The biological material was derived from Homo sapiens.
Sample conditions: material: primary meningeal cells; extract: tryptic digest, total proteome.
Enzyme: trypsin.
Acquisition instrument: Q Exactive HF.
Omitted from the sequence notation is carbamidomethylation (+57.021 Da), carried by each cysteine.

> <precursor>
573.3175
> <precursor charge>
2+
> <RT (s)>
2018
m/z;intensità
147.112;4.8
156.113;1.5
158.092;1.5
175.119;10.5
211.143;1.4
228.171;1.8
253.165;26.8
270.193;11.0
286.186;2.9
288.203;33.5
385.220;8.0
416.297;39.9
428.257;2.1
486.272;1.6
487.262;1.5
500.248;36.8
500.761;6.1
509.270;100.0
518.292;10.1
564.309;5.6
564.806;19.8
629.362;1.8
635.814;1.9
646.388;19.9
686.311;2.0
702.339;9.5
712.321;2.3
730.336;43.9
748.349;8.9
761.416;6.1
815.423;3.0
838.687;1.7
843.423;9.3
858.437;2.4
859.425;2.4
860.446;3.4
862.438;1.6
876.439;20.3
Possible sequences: {"LRDDTELRK": "99%"}
Mods: none
Calculated mass: 1144.6200 Da
Backbone bonds with an ion: 6 of 8
Order taken from the database: L1-R2, T5-E6
Peaks accounted for: 730.336 = b6, 416.297 = y3, 500.248 = b4, 253.165 = b2-NH3, 876.439 = y7, 646.388 = y5, 564.806 = p-NH3 2+, 270.193 = b2, 702.339 = a6, 843.423 = b7, 385.220 = b3, 761.416 = y6, 564.309 = p-H2O 2+, 147.112 = y1, 815.423 = a7, 286.186 = y2-NH3, 858.437 = y7-H2O, 859.425 = y7-NH3, 712.321 = b6-H2O, 629.362 = y5-NH3